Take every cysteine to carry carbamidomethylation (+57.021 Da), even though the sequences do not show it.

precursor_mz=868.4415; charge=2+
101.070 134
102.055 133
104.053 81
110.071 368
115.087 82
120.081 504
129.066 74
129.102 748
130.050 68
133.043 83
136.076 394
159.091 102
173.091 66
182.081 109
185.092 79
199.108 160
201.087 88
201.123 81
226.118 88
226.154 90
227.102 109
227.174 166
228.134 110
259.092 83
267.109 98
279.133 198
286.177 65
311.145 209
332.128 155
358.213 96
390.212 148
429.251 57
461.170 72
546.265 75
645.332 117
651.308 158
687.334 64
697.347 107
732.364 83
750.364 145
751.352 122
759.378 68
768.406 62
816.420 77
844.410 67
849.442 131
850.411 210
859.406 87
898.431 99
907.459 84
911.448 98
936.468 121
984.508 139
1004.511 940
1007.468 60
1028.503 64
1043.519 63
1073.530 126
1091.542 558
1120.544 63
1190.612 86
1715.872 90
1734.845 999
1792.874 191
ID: GFGGVQVSPPNENVVVH
Certainty: 90%
Other candidates: nothing close
Theoretical neutral mass: 1734.8689 Da
Cleavages seen: 4 of 16
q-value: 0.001
Measured neutral mass: 1734.868 Da
Matched peaks:
101.070 134 Q immonium
102.055 133 E immonium
104.053 81 unknown
110.071 368 H immonium
115.087 82 unknown
120.081 504 F immonium
129.066 74 unknown
129.102 748 unknown
130.050 68 unknown
133.043 83 unknown
136.076 394 unknown
159.091 102 unknown
173.091 66 unknown
182.081 109 unknown
185.092 79 unknown
199.108 160 unknown
201.087 88 unknown
201.123 81 unknown
226.118 88 unknown
226.154 90 unknown
227.102 109 unknown
227.174 166 unknown
228.134 110 unknown
259.092 83 unknown
267.109 98 unknown
279.133 198 unknown
286.177 65 unknown
311.145 209 unknown
332.128 155 unknown
358.213 96 unknown
390.212 148 unknown
429.251 57 unknown
461.170 72 unknown
546.265 75 b6
645.332 117 b7
651.308 158 PPNENV internal
687.334 64 unknown
697.347 107 unknown
732.364 83 b8
750.364 145 unknown
751.352 122 unknown
759.378 68 unknown
768.406 62 unknown
816.420 77 unknown
844.410 67 unknown
849.442 131 unknown
850.411 210 unknown
859.406 87 unknown
898.431 99 unknown
907.459 84 y8
911.448 98 unknown
936.468 121 unknown
984.508 139 unknown
1004.511 940 y9
1007.468 60 unknown
1028.503 64 unknown
1043.519 63 unknown
1073.530 126 y10-18
1091.542 558 y10
1120.544 63 unknown
1190.612 86 y11
1715.872 90 unknown
1734.845 999 unknown
1792.874 191 unknown

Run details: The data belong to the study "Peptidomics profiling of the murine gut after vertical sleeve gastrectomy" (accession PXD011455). Sample source (organism): Mus musculus. No digest: the peptides were measured without adding a protease. Data acquired on Q Exactive.